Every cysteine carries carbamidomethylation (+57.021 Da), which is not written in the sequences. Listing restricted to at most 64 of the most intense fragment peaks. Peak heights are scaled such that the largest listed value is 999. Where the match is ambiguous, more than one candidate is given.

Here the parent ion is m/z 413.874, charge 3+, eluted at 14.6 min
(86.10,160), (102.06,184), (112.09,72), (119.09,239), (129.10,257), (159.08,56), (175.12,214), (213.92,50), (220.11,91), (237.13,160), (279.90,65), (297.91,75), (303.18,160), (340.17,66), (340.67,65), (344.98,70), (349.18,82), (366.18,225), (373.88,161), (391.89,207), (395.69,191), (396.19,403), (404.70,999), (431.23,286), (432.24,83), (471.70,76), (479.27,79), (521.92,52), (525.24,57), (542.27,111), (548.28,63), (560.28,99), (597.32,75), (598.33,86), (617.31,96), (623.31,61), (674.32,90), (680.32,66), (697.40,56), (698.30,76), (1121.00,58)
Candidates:
  VHELSGGEQQR - 0.99
Modified residues: none; Formula: C50H82N18O19; Calculated monoisotopic mass: 1238.6004 Da; Explained intensity: 43%; Bonds covered: 9 of 10; From protein: ABC transporter domain-containing protein (BATR1942_20275, A0ABM5M4A2); Protein's organism: Bacillus atrophaeus; Neutral mass: 1238.600 Da
Explained peaks:
(86.10,160) <imm(L/I)>, (102.06,184) <imm(E)>, (112.09,72) <imm(R-NH3)>, (119.09,239) <?>, (129.10,257) <?>, (159.08,56) <?>, (175.12,214) <y1>, (213.92,50) <?>, (220.11,91) <?>, (237.13,160) <b2>, (279.90,65) <?>, (297.91,75) <?>, (303.18,160) <y2>, (340.17,66) <?>, (340.67,65) <b7²⁺>, (344.98,70) <?>, (349.18,82) <?>, (366.18,225) <b3>, (373.88,161) <?>, (391.89,207) <?>, (395.69,191) <?>, (396.19,403) <b8-H2O²⁺>, (404.70,999) <?>, (431.23,286) <y3>, (432.24,83) <?>, (471.70,76) <?>, (479.27,79) <b4>, (521.92,52) <?>, (525.24,57) <?>, (542.27,111) <y4-H2O>, (548.28,63) <b5-H2O>, (560.28,99) <y4>, (597.32,75) <?>, (598.33,86) <?>, (617.31,96) <y5>, (623.31,61) <b6>, (674.32,90) <y6>, (680.32,66) <?>, (697.40,56) <?>, (698.30,76) <?>, (1121.00,58) <?>

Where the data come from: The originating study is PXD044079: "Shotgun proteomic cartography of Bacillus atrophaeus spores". In terms of species, the sample is from Bacillus atrophaeus ATCC 9372. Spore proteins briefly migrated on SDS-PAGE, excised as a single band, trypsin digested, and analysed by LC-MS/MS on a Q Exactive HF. Sample conditions: strain: ATCC 9372; material: spores; extract: SDS-PAGE single band, trypsin digest. Protease: trypsin. Data acquired on Q Exactive HF.